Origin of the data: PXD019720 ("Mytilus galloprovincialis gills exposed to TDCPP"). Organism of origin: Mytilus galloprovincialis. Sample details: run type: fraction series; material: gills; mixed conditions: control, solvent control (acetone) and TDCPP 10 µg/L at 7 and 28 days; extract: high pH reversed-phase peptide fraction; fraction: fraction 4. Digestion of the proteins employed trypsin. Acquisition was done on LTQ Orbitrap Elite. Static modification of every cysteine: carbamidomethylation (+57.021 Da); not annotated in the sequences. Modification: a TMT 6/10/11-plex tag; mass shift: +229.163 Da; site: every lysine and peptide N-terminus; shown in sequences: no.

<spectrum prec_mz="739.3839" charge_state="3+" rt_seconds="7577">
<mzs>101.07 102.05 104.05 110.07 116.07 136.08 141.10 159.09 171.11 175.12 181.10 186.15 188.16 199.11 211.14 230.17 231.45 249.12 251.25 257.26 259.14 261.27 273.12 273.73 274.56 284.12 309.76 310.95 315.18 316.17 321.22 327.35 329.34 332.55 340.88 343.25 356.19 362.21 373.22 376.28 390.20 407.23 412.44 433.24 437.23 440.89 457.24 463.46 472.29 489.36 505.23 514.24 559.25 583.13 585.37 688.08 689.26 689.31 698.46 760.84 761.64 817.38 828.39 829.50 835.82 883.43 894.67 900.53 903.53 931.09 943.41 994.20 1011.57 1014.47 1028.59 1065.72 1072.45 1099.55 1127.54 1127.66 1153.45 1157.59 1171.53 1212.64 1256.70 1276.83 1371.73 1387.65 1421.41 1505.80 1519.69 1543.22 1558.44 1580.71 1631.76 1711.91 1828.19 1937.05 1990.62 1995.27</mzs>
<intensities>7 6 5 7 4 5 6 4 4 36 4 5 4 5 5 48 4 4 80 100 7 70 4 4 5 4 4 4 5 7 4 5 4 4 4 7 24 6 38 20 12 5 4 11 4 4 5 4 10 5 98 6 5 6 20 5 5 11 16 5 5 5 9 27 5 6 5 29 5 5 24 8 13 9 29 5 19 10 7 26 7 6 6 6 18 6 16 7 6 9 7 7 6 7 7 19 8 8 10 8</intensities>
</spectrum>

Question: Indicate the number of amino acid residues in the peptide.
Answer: Residues: 17.

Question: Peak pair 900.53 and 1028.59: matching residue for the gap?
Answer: Difference 128.06, in line with glutamine (Q) (residue mass 128.06).

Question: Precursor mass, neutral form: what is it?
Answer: 2215.130 Da. Working: subtract the proton mass 1.00728 from the m/z, then multiply by 3.

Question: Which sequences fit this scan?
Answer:
  CDPSRDEVQAMIIVPTR | 99%

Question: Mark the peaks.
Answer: 175.12 -> y1 | 373.22 -> y3 | 472.29 -> y4 | 585.37 -> y5 | 698.46 -> y6 | 829.50 -> y7 | 900.53 -> y8 | 1028.59 -> y9 | 1127.66 -> y10 | 1256.70 -> y11 | 1371.73 -> y12 | 1711.91 -> y15 | 390.20 -> b1 | 505.23 -> b2 | 689.31 -> b4 | 1387.65 -> b10 | 1631.76 -> b12 | 259.14 -> y2-NH3 | 356.19 -> y3-NH3 | 1011.57 -> y9-NH3 | 828.39 -> b5-NH3 | 943.41 -> b6-NH3 | 1072.45 -> b7-NH3 | 1171.53 -> b8-NH3 | 362.21 -> a1 | 171.11 -> internal PT-CO | 181.10 -> internal PT-H2O | 199.11 -> internal PT | 316.17 -> internal AMI | 101.07 -> imm Q | 102.05 -> imm E | 104.05 -> imm M | 230.17 -> intact tag

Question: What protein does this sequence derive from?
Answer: RNA helicase (MGAL_10B063379, A0A126Q9D7), residues 118 to 134.

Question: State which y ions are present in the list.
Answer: y1, y3, y4, y5, y6, y7, y8, y9, y10, y11, y12 and y15.

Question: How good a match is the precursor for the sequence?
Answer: We calculate m/z 739.3837, so the error is +0.3 ppm.